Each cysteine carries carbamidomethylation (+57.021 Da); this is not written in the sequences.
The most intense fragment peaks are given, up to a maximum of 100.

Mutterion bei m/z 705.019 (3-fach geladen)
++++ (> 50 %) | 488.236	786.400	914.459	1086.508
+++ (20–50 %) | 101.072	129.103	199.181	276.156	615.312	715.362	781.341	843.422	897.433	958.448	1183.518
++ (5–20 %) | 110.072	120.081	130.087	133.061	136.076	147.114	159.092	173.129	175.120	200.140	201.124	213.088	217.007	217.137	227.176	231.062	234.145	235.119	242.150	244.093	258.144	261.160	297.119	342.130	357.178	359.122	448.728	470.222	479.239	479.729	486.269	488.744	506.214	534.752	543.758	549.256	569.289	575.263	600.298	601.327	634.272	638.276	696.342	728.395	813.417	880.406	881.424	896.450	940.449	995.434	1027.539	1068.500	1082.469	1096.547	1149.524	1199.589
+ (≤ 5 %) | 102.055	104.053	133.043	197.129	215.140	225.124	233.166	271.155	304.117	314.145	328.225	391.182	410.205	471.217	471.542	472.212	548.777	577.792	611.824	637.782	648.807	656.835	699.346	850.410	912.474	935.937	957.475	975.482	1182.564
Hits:
1. KAGTQELDDQIQANLPDEK (99%)
PTMs: none; Backbone bonds with an ion: 14 of 18; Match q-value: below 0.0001; Source protein: Calpain-1 catalytic subunit (Capn1, O35350); Neutral mass: 2112.035 Da; Residues the ladder does not order: K1-A2, G3-Q5, N14-L15
Explained peaks: 101.072 is Q immonium, 102.055 is E immonium, 120.081 is b3-H2O++, 129.103 is y1-H2O, 130.087 is y1-NH3, 147.114 is y1, 200.140 is b2, 213.088 is internal PD, 231.062 is internal DD, 242.150 is internal QI, 244.093 is internal DQ, 258.144 is y2-H2O, 276.156 is y2, 314.145 is internal QAN, 342.130 is internal PDE, 357.178 is internal DQI, 359.122 is internal DDQ, 391.182 is y3, 448.728 is y8-H2O++, 470.222 is y4-H2O, 479.729 is b9++, 486.269 is b5, 488.236 is y4, 534.752 is b10-H2O++, 543.758 is b10++, 600.298 is b11++, 615.312 is b6, 699.346 is parent-NH3+++, 715.362 is y6, 728.395 is b7, 786.400 is y7, 813.417 is b15++, 843.422 is b8, 896.450 is y8-H2O, 897.433 is y8-NH3, 914.459 is y8, 958.448 is b9, 1027.539 is y9, 1068.500 is b10-H2O, 1086.508 is b10, 1182.564 is b11-NH3, 1199.589 is b11

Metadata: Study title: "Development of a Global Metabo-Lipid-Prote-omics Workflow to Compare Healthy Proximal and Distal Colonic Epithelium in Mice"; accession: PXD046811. Material from Mus musculus was analysed. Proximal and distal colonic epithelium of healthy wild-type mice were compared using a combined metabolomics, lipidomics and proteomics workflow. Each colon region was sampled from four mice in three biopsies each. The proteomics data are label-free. The sample: genotype: wild type; health: healthy. Protease for the digest: trypsin. Instrument: Q Exactive HF-X (fragmentation by HCD).